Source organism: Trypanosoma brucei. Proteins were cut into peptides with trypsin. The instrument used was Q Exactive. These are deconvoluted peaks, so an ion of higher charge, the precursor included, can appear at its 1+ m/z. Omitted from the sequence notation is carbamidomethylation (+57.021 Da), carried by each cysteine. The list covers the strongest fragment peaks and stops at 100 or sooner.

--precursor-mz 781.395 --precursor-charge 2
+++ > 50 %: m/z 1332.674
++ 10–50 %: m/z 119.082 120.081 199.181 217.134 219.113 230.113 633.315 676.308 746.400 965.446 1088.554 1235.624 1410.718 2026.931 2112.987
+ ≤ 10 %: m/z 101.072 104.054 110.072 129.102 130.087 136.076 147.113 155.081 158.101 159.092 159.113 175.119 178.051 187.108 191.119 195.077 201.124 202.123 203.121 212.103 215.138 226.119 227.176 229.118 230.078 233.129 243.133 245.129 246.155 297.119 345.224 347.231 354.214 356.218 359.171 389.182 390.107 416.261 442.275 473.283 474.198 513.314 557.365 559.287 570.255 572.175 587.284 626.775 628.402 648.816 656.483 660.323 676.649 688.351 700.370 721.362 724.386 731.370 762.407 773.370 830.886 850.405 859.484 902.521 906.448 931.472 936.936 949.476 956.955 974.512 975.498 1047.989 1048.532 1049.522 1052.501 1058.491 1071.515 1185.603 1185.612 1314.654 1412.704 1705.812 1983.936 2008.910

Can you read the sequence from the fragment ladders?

Converting the precursor at m/z 781.395 (2+) to neutral mass gives 1560.775 Da.

Reading from the C-terminal end, the y series starts at water plus a proton (19.018):
y1 175.119: +156.101 = R
y2 246.155: +71.036 = A
y3 345.224: +99.069 = V
y4 473.283: +128.059 = Q
y5 633.315: +160.032 = C(+57.02)
y6 746.400: +113.085 = L/I
y7 859.484: +113.084 = L/I
y8 974.512: +115.028 = D
y9 1088.554: +114.042 = N
y10 1235.624: +147.070 = F
y11 1332.674: +97.050 = P
What is left from the last y ion to MH+: 229.11 = a gap that may be Q + T (this step gives no order)

Sequence with mass gaps: <229.11>PFNDLLCQVAR. Each L may be isoleucine.

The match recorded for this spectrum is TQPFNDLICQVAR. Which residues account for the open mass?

Gap 229.11 -> TQ (229.106)
Total: 1560.772 Da calculated, 1560.775 Da from the precursor.

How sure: firm, 99%
Annotated peaks:
m/z 175.12: y1 +R
m/z 246.16: y2 +A
m/z 345.22: y3 +V
m/z 473.28: y4 +Q
m/z 633.32: y5 +C
m/z 746.40: y6 +I
m/z 859.48: y7 +L
m/z 974.51: y8 +D
m/z 1088.55: y9 +N
m/z 1235.62: y10 +F
m/z 1332.67: y11 +P
m/z 230.11: b2 +TQ
m/z 1314.65: y11-H2O
m/z 212.10: b2-H2O
m/z 359.17: int. PFN
m/z 474.20: int. PFND
m/z 587.28: int. PFNDL
m/z 700.37: int. PFNDLI
m/z 101.07: Q immonium
m/z 120.08: F immonium